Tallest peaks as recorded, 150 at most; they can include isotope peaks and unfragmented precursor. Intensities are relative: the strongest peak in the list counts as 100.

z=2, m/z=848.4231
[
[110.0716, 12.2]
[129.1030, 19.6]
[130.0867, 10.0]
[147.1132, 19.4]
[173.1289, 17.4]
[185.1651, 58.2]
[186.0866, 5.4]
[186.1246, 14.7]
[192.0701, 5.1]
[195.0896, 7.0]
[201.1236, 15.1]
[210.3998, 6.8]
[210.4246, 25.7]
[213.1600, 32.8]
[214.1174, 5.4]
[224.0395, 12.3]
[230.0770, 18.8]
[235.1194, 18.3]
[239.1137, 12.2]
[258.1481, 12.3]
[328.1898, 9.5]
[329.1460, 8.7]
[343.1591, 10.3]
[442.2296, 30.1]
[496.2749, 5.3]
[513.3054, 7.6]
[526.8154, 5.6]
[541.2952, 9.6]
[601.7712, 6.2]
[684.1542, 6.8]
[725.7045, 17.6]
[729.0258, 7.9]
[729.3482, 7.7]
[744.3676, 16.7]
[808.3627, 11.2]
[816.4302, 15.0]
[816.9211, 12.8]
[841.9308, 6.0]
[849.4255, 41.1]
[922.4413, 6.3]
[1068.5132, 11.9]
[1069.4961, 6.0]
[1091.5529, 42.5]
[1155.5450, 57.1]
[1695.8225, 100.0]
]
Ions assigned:
- y1 +K, 147.11
- y6, 808.36
- y8 +FI, 1068.51
- y9 +S, 1155.55
- b2 +VL, 213.16
- b3 +D, 328.19
- b4 +N, 442.23
- b5 +V, 541.30
- y1-H2O, 129.10
- y1-NH3, 130.09
- y6-CH4SO, 744.37
- y9-CH4SO, 1091.55
- a2, 185.17
- a5, 513.31
- int DNV, 329.15
- int LDN, 343.16
Top hit: VLDNVSFIM[Oxidation]NREDK
ID confidence: firm
Modified residues: oxidation on M9; Chemical formula: C72H118N20O25S; Calculated mass: 1694.8298 Da; Precursor mass error: +1.1 ppm; Matched intensity: 45%; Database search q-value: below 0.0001; Source protein: Uncharacterized ABC transporter ATP-binding protein YkpA (ykpA, O31716); Protein's organism: Bacillus subtilis; Precursor neutral mass: 1694.832 Da

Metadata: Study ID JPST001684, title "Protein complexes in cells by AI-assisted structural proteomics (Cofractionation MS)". The sample is from Bacillus subtilis subsp. subtilis str. 168. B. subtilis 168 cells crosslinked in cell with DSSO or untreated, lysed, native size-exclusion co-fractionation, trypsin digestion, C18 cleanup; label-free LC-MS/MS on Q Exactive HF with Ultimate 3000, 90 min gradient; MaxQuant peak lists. Recorded for this sample: strain: 168. Proteins were digested with trypsin.